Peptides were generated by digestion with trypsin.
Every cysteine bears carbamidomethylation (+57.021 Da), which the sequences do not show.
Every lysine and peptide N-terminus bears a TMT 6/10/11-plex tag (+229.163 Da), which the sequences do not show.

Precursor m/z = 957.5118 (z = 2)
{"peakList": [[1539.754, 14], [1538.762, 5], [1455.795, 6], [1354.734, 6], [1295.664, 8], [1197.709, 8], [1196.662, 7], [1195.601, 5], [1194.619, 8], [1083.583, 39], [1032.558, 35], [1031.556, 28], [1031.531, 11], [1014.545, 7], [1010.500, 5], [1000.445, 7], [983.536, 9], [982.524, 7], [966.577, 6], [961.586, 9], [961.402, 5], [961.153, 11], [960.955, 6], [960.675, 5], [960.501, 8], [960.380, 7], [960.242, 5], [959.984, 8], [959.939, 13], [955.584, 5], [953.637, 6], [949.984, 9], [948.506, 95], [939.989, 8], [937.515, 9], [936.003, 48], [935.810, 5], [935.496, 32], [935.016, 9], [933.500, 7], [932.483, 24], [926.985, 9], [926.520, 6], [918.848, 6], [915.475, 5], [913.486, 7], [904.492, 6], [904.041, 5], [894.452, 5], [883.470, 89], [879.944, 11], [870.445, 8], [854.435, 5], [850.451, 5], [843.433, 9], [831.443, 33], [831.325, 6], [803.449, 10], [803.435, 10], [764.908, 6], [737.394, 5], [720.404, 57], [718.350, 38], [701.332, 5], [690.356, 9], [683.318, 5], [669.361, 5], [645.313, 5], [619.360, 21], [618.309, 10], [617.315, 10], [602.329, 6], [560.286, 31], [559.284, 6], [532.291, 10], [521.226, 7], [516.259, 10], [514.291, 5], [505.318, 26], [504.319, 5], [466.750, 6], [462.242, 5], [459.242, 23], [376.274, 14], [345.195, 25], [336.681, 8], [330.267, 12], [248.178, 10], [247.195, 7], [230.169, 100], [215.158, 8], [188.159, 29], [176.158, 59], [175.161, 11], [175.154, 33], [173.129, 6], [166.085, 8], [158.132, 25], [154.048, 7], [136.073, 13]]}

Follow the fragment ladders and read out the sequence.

Precursor record: m/z 957.5118 | charge 2+ | neutral mass 1913.009 Da.

Reading the y ions from the C-terminus, with water plus a proton (19.018) as the start:
y1 376.274: +357.256 = K(+229.16)
y2 505.318: +129.044 = E
y3 619.360: +114.042 = N
y4 720.404: +101.044 = T
y5 883.470: +163.066 = Y
y6 982.524: +99.054 = V
y7 1083.583: +101.059 = T
y8 1196.662: +113.079 = L/I
y10 1354.734: +158.072 = a gap that could be A + S, or G + T
y11 1455.795: +101.061 = T
Spacing between the final y ion and MH+: 458.22 = a gap that could be D + N, after taking off the terminal +229.16

From a start of one proton (1.007), the b ions read from the N-terminal end:
b1 345.195: +344.188 = D with the terminal +229.16
b2 459.242: +114.047 = N
b3 560.286: +101.044 = T
b4 617.315: +57.029 = G
b5 718.350: +101.035 = T
b6 831.443: +113.093 = L/I
b7 932.483: +101.040 = T
b8 1031.556: +99.073 = V
b9 1194.619: +163.063 = Y
b10 1295.664: +101.045 = T
b12 1538.762: +243.098 = a gap that could be D + Q, or E + N, or G + W
Last b ion to whole peptide (MH+, less water): 357.24 = K(+229.16)

Peptide match DNTGTLTVYTNEK; calc. mass 1913.015 Da. Note that the steps do not separate L from I.

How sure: high
Peaks accounted for:
- 136.073: imm(Y)
- 230.169: tag ion
- 345.195: b1
- 376.274: y1
- 459.242: b2
- 505.318: y2
- 532.291: a3
- 560.286: b3
- 602.329: y3-17
- 617.315: b4
- 619.360: y3
- 669.361: y10-17^2
- 690.356: a5
- 701.332: b5-17
- 718.350: b5
- 720.404: y4
- 803.449: a6
- 831.443: b6
- 883.470: y5
- 904.492: a7
- 915.475: b7-17
- 932.483: b7
- 948.506: precursor-18^2
- 982.524: y6
- 1014.545: b8-17
- 1031.556: b8
- 1032.558: b8+i
- 1083.583: y7
- 1194.619: b9
- 1196.662: y8
- 1295.664: b10
- 1354.734: y10
- 1455.795: y11
- 1538.762: b12